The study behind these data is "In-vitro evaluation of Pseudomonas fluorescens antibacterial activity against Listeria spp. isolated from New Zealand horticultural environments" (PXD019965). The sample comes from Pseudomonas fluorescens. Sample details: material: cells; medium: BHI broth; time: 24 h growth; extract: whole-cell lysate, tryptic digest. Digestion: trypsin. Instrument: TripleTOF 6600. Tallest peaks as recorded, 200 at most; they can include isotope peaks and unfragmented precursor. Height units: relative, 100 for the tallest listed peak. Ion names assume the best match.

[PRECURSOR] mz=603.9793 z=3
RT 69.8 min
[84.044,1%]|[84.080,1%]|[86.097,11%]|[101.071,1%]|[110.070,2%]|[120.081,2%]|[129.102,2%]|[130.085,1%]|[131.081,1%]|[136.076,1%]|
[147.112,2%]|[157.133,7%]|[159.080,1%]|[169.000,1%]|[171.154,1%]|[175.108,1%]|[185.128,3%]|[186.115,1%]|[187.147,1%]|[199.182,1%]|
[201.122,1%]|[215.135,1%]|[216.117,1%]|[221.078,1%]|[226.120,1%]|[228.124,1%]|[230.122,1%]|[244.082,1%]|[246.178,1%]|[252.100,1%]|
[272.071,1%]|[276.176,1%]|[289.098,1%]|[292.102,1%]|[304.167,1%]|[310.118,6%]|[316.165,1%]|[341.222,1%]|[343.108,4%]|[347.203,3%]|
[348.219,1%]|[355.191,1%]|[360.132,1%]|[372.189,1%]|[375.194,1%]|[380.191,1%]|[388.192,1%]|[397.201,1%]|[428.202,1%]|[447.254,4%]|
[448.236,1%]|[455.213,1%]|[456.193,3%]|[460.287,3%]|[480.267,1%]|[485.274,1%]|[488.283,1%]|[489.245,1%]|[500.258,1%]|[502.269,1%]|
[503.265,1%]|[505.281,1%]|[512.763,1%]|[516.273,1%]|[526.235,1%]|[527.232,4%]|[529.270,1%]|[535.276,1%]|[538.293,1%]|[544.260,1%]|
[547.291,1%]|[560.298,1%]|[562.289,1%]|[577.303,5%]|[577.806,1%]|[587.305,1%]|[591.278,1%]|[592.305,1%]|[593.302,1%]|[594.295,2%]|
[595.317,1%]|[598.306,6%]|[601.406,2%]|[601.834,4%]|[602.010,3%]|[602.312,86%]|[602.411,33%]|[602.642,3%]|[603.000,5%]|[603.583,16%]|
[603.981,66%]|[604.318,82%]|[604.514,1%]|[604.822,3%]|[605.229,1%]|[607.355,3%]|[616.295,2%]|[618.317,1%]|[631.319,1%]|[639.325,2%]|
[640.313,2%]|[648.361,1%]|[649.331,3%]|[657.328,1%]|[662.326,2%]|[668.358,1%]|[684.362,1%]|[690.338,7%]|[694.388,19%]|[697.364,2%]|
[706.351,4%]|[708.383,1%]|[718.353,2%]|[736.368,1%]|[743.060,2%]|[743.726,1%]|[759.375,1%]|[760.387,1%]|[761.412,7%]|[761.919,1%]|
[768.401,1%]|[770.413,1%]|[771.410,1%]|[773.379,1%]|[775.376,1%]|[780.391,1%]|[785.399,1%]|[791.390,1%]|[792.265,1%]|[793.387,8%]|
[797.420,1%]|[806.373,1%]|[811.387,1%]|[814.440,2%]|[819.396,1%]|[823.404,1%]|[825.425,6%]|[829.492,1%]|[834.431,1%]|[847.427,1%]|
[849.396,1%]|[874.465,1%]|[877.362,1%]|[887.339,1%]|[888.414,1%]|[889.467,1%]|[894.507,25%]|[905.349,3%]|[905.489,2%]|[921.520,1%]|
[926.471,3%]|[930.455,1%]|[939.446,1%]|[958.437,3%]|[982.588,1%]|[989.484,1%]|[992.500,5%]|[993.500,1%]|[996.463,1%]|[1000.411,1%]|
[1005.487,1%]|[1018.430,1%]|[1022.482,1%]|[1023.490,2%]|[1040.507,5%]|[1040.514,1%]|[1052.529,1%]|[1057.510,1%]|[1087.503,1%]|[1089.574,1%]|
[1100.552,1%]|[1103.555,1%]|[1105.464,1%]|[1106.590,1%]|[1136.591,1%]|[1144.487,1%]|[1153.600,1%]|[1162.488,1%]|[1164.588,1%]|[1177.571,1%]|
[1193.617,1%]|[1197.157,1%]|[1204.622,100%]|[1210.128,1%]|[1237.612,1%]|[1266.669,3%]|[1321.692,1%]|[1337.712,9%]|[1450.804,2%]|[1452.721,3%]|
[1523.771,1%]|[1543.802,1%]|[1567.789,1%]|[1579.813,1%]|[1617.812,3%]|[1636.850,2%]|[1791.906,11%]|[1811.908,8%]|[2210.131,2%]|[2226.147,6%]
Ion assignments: 147.11 = y(1) +K | 560.30 = y(5) | 697.36 = y(6) +H | 768.40 = y(7) +A | 825.43 = y(8) +G | 926.47 = y(9) +T | 1040.51 = y(10) +N | 1153.60 = y(11) +L | 577.30 = y(11)^2 | 1266.67 = y(12) +I | 1337.71 = y(13) +A | 1450.80 = y(14) +L | 761.41 = y(15)^2 +A | 289.10 = b(2) +QC[Carbamidomethyl] | 360.13 = b(3) +A | 544.26 = b(5) +LA | 657.33 = b(6) +I | 770.41 = b(7) +L | 129.10 = y(1)-H2O | 130.09 = y(1)-NH3 | 201.12 = y(2)-NH3 | 1022.48 = y(10)-H2O | 1023.49 = y(10)-NH3 | 272.07 = b(2)-NH3 | 343.11 = b(3)-NH3 | 455.21 = b(4)-H2O | 456.19 = b(4)-NH3 | 526.24 = b(5)-H2O | 527.23 = b(5)-NH3 | 639.33 = b(6)-H2O | 640.31 = b(6)-NH3 | 823.40 = b(16)-H2O^2 | 101.07 = a(1) | 598.31 = parent-NH3^3 | 603.98 = parent^3 | 84.04 = Imm-Q-NH3 | 84.08 = Imm-K-NH3 | 86.10 = Imm-L/I | 110.07 = Imm-H | 577.81 = y(11)^2+i | 604.32 = parent^3+i | 761.92 = y(15)^2+i
Putative peptide: QC[Carbamidomethyl]ALAILNTGAHIDNAK, 99%
Formula: C76H128N24O25S
Calculated monoisotopic mass: 1808.9203 Da
Bonds covered: 12 of 16
Neutral mass: 1808.916 Da
Probably co-isolated: AIQSDGFKSLKEGQQVSFIATR [z=4] - 185.13 = b(2) | 347.20 = y(3) | 460.29 = y(4) | 607.36 = y(5) | 694.39 = y(6) | 847.43 = b(8) | 921.52 = y(8) | 1106.59 = y(10) | 1617.81 = b(15) | 2226.15 = y(20)